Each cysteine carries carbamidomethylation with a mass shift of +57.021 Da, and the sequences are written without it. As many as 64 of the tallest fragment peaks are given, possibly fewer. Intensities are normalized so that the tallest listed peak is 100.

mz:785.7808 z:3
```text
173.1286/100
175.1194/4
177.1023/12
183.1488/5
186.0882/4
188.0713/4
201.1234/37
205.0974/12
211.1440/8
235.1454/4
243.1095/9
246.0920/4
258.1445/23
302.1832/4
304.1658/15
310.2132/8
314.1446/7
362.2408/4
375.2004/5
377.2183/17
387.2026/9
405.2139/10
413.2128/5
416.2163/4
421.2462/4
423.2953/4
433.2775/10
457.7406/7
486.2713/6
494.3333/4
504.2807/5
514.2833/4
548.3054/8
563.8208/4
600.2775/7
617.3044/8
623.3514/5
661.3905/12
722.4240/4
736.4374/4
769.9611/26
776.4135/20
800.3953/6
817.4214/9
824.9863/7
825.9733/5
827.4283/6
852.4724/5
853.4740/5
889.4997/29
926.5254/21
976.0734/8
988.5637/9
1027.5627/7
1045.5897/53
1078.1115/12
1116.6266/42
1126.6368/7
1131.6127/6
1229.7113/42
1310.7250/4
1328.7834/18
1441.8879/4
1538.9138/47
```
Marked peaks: [(173.1286, "a2"), (177.1023, "int GF-CO"), (183.1488, "int PL-CO"), (186.0882, "int AN"), (201.1234, "b2"), (205.0974, "int GF"), (211.1440, "int PL"), (243.1095, "int NQ"), (258.1445, "b3"), (304.1658, "int VGF"), (310.2132, "int PLV"), (314.1446, "int ANQ"), (362.2408, "y3"), (375.2004, "int GFVA"), (377.2183, "a4"), (387.2026, "b4-H2O"), (405.2139, "b4"), (413.2128, "int VANQ"), (423.2953, "int PLVL"), (433.2775, "y4"), (486.2713, "b5-H2O"), (494.3333, "int PLVLA"), (504.2807, "b5"), (548.3054, "y5"), (661.3905, "y6"), (769.9611, "y15(2+)"), (776.4135, "y7"), (800.3953, "b8-NH3"), (817.4214, "b8"), (824.9863, "y16-H2O(2+)"), (889.4997, "y8"), (926.5254, "y18(2+)"), (976.0734, "y19(2+)"), (988.5637, "y9"), (1027.5627, "b10"), (1045.5897, "y10"), (1078.1115, "y21(2+)"), (1116.6266, "y11"), (1126.6368, "b11"), (1229.7113, "y12"), (1328.7834, "y13"), (1538.9138, "y15")]
Leading candidate: TVGFVANQPLVLAGVLDIDASKK
Posterior probability: 99%
Could also be: n/a
Chemical formula: C107H179N27O32
Monoisotopic mass: 2354.3209 Da
Precursor error: -0.2 ppm
Backbone bonds with an ion: 16 of 22
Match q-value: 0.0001
Observed mass: 2354.321 Da
Order taken from the database: T1-V2, A6-Q8, P9-L10, S21-K23

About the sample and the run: Derived from Methylocystis hydrogenophila. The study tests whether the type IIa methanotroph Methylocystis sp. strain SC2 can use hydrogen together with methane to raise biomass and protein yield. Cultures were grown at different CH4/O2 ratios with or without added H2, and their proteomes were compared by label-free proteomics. The sample: strain: SC2; material: cells. The proteins were cleaved with trypsin. Tandem mass spectra were obtained on Q Exactive.